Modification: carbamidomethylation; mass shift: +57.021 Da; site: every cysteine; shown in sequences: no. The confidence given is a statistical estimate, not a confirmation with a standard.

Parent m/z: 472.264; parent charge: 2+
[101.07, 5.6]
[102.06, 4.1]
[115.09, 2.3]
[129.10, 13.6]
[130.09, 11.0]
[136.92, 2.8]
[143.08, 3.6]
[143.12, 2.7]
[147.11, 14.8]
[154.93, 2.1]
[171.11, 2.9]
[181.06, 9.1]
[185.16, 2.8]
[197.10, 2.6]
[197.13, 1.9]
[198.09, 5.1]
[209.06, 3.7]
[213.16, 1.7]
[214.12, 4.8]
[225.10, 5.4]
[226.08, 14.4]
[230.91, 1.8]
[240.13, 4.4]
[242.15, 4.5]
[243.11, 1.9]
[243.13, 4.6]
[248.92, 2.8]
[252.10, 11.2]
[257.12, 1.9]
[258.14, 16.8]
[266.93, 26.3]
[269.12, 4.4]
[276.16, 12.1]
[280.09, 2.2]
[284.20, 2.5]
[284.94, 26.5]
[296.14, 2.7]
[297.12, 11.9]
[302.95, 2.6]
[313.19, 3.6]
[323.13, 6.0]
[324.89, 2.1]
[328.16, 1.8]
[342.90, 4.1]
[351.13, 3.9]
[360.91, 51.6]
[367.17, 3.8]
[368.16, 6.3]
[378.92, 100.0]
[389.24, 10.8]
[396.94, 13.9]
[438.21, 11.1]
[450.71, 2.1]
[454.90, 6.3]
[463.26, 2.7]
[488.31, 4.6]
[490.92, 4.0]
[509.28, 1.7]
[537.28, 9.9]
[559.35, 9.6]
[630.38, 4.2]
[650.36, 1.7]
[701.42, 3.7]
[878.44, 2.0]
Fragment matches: 101.07 = a1, 102.06 = imm. E, 129.10 = y1-H2O, 130.09 = y1-NH3, 147.11 = y1, 214.12 = int(AAA), 225.10 = b2-H2O, 226.08 = b2-NH3, 242.15 = int(AAV), 243.11 = b2, 257.12 = int(NAA), 258.14 = y2-H2O, 276.16 = y2, 284.20 = int(AVI), 296.14 = b3-H2O, 297.12 = b3-NH3, 313.19 = int(AAAV), 328.16 = int(NAAA), 367.17 = b4-H2O, 368.16 = b4-NH3, 389.24 = y3, 438.21 = b5-H2O, 463.26 = precursor-H2O^2, 488.31 = y4, 537.28 = b6-H2O, 559.35 = y5, 630.38 = y6, 650.36 = b7-H2O, 701.42 = y7
What it could be: {"QNAAAVIEK": 0.99}
Molecular formula: C40H70N12O14
Backbone bonds with an ion: 7 of 8
Neutral mass: 942.513 Da

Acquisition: The origin of the sample is Rattus norvegicus. The study defines the protein composition of scent marks deposited by female rats and compares it with voided urine and clitoral gland extracts to identify the tissue origin of scent proteins. Samples come from Brown Norway and Wistar Han laboratory females and from wild-caught females, and were analysed by label-free quantitative proteomics. The sample: method: nanoLC-MS/MS, data-dependent acquisition, label-free. Proteins were digested with trypsin.